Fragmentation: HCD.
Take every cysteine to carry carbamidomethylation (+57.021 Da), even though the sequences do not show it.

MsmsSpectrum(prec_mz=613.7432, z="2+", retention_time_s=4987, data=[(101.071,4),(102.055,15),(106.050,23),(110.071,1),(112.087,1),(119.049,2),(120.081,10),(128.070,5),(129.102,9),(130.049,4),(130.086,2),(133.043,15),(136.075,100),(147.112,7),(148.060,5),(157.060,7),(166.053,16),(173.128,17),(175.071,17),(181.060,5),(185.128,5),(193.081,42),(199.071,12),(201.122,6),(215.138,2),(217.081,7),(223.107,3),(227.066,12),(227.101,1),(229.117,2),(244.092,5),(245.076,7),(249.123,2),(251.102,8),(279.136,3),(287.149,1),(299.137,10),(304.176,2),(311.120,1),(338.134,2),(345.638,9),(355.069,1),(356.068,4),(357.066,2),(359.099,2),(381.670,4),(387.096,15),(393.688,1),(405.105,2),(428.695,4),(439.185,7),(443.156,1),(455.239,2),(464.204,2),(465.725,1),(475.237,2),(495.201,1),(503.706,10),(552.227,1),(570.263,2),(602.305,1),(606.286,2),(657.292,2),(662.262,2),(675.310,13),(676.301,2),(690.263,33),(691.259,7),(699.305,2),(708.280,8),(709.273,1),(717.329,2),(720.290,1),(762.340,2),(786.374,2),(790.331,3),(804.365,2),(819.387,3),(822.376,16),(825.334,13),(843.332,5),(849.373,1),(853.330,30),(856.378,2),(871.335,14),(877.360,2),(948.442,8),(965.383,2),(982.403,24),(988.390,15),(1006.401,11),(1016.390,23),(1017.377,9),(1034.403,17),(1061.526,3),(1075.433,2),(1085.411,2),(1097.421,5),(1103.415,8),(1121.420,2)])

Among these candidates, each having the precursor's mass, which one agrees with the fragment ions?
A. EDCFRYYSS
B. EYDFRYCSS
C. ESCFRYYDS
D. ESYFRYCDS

Answer: A
b and y ions matched in the spectrum: 12 for A, 5 for B, 7 for C and 6 for D.

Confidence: 99%
What each peak is: 102.055 = a1 | 106.050 = y1 | 112.087 = imm(R-NH3) | 120.081 = imm(F) | 133.043 = imm(C(cam)) | 136.075 = imm(Y) | 175.071 = y2-H2O | 193.081 = y2 | 217.081 = a2 | 223.107 = internal YS-CO | 227.066 = b2-H2O | 245.076 = b2 | 251.102 = internal YS | 304.176 = internal FR | 338.134 = y3-H2O | 345.638 = b5-H2O 2+ | 387.096 = b3-H2O | 405.105 = b3 | 464.204 = internal CFR | 552.227 = b8-H2O 2+ | 570.263 = internal RYYS | 657.292 = y5-H2O | 675.310 = y5 | 690.263 = b5-H2O | 691.259 = b5-NH3 | 708.280 = b5 | 804.365 = y6-H2O | 822.376 = y6 | 853.330 = b6-H2O | 871.335 = b6 | 965.383 = y7-NH3 | 982.403 = y7 | 1006.401 = a7 | 1016.390 = b7-H2O | 1017.377 = b7-NH3 | 1034.403 = b7 | 1097.421 = y8 | 1103.415 = b8-H2O | 1121.420 = b8